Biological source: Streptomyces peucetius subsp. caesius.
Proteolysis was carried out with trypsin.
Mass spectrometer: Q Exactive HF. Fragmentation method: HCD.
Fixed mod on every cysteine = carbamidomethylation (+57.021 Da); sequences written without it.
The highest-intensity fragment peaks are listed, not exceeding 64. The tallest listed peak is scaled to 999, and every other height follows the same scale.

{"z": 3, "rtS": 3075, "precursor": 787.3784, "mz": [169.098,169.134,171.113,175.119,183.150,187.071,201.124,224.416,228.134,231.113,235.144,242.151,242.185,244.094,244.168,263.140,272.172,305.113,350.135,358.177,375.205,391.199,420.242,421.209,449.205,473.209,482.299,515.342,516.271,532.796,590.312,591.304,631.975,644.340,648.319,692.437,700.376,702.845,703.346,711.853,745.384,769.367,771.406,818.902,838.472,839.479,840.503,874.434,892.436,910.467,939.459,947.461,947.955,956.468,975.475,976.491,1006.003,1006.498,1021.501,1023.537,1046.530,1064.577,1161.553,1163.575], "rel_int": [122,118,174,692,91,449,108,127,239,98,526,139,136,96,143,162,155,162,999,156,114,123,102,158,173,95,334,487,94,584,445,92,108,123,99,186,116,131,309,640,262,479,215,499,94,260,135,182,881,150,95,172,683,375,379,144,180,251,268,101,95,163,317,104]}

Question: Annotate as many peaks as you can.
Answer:
y1 +R 175.119
y4 +ALR 515.342
y9 1064.577
y9 2+ 532.796
y10 2+ +D 590.312
y12 2+ +QD 711.853
y13 2+ +D 769.367
y14 2+ +V 818.902
y15 2+ +F 892.436
y16 2+ +Q 956.468
y17 2+ +V 1006.003
b2 +GE 187.071
b3 +Y 350.135
b4 +V 449.205
y6-NH3 700.376
y7-NH3 771.406
y12-H2O 2+ 702.845
y12-NH3 2+ 703.346
y16-H2O 2+ 947.461
y16-NH3 2+ 947.955
a4 421.209
VQ internal 228.134
YV-CO internal 235.144
DQ internal 244.094
YV internal 263.140
VQF internal 375.205
YVQ internal 391.199
y17 2+ isotope 1006.498

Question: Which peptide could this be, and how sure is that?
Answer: GEYVQFVDQDDYLASDALRR [high]

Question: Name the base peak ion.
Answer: m/z 350.135 = b3; the first 3 residues (GEY), charge 1+.

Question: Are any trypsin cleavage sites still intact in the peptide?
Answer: missed=1; after R19.

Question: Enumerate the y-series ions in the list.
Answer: y1, y4, y9, y10, y12, y13, y14, y15, y16 and y17.